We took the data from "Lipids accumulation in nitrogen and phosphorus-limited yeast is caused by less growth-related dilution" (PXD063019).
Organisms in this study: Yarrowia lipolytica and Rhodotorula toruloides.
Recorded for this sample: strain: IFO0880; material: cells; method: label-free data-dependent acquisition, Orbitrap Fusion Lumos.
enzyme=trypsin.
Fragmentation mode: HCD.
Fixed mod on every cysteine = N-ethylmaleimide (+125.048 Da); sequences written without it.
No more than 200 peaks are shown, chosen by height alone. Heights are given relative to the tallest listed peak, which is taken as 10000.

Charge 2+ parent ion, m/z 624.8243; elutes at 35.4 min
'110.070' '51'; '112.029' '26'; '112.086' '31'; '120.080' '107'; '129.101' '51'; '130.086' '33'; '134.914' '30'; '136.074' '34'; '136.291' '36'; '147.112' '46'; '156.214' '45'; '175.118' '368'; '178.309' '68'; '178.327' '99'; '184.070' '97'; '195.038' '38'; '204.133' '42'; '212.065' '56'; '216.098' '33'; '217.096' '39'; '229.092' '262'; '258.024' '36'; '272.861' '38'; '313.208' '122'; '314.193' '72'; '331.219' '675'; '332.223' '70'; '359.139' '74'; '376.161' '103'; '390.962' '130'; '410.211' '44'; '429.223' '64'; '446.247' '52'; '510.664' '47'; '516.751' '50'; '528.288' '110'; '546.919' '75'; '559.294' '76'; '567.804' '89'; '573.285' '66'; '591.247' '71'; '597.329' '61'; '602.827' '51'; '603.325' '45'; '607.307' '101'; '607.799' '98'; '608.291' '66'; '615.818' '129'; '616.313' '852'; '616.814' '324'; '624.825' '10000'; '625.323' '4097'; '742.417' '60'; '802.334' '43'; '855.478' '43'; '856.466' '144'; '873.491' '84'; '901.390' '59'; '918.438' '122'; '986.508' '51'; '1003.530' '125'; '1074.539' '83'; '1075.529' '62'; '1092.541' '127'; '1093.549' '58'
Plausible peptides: {"NNFNTLVDRR": "near certain"}
Theoretical neutral mass: 1247.6371 Da
Cleavages seen: 7 of 9
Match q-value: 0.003
Neutral mass: 1247.634 Da
What each peak is:
- 112.086: R-NH3 immonium
- 120.080: F immonium
- 175.118: y1
- 212.065: b2-NH3
- 216.098: int. NT
- 229.092: b2
- 313.208: y2-H2O
- 314.193: y2-NH3
- 331.219: y2
- 332.223: y2 isotope
- 359.139: b3-NH3
- 376.161: b3
- 429.223: y3-NH3
- 446.247: y3
- 528.288: y4-NH3
- 559.294: y9-NH3^2+
- 567.804: y9^2+
- 591.247: b5
- 615.818: precursor-H2O^2+
- 616.313: precursor-NH3^2+
- 616.814: precursor-NH3^2+ isotope
- 624.825: precursor^2+
- 625.323: precursor^2+ isotope
- 742.417: y6-NH3
- 855.478: y7-H2O
- 856.466: y7-NH3
- 873.491: y7
- 901.390: b8-NH3
- 918.438: b8
- 1003.530: y8-NH3
- 1074.539: b9